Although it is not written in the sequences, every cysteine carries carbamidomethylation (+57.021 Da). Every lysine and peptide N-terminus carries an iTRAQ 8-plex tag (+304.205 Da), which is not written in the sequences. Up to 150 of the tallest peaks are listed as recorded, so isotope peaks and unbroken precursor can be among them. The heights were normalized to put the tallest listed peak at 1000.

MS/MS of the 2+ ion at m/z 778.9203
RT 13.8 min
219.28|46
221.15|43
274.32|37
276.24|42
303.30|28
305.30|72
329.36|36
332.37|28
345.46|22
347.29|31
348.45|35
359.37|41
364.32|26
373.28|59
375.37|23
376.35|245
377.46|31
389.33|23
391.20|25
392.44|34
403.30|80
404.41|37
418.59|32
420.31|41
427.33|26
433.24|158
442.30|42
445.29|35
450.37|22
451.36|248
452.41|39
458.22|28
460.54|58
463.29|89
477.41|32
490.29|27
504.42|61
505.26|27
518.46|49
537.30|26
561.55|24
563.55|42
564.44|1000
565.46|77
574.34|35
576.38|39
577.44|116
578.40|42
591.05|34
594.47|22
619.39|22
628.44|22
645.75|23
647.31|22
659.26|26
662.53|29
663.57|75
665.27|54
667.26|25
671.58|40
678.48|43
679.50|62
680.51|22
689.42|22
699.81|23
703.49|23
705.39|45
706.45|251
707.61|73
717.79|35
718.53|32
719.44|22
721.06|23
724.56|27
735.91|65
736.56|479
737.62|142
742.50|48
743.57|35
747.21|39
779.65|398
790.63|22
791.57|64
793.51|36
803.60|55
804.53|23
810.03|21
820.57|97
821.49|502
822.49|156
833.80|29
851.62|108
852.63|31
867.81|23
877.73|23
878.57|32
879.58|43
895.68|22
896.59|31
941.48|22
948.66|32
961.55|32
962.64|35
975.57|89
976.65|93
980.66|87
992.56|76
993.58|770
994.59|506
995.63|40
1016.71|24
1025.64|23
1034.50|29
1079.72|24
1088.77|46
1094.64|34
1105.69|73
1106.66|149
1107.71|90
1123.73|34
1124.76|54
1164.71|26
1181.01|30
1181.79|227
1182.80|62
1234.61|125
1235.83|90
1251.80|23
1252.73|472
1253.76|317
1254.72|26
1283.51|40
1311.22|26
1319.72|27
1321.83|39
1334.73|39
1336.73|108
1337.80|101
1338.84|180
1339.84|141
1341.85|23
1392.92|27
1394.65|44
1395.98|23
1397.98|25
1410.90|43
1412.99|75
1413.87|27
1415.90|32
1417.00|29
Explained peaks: 376.35: b1 | 377.46: b1 iso1 | 445.29: b2-H2O | 451.36: y1 | 452.41: y1 iso1 | 463.29: b2 | 564.44: y2 | 565.46: y2 iso1 | 577.44: b3 | 578.40: b3 iso1 | 662.53: y3-NH3 | 679.50: y3 | 680.51: y3 iso1 | 689.42: b4-NH3 | 706.45: b4 | 707.61: b4 iso1 | 718.53: y4-H2O | 736.56: y4 | 737.62: y4 iso1 | 821.49: b5 | 822.49: b5 iso1 | 851.62: y5 | 852.63: y5 iso1 | 878.57: b6 | 962.64: y6-H2O | 975.57: b7-H2O | 980.66: y6 | 993.58: b7 | 994.59: b7 iso1 | 1094.64: y7 | 1106.66: b8 | 1107.71: b8 iso1 | 1164.71: y8-NH3 | 1181.79: y8 | 1182.80: y8 iso1
Proposed peptides:
* ASNEDGDIK: very strong
PTMs: only the fixed ones; Formula: C51[13C]14H109N17[15N]2O24; Calculated mass: 1555.8303 Da; Cleavages seen: 8 of 8; Source protein: SUMO-activating enzyme subunit 2 (Uba2, B1WC32); Measured neutral mass: 1555.826 Da; Residues whose order the peaks leave open: none

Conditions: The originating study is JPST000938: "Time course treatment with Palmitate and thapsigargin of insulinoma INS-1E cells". The biological material was derived from Rattus rattus. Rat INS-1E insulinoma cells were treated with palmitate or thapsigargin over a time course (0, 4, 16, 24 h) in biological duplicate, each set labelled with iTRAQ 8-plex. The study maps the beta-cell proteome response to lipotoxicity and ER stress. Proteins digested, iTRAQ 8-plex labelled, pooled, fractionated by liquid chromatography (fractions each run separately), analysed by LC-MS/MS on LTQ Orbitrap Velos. The sample: material: INS-1E insulinoma cells; strain: INS-1E. For digestion, trypsin was used. Acquisition details: instrument LTQ Orbitrap Velos, fragmentation CID. Fragment tolerance: 0.5 m/z.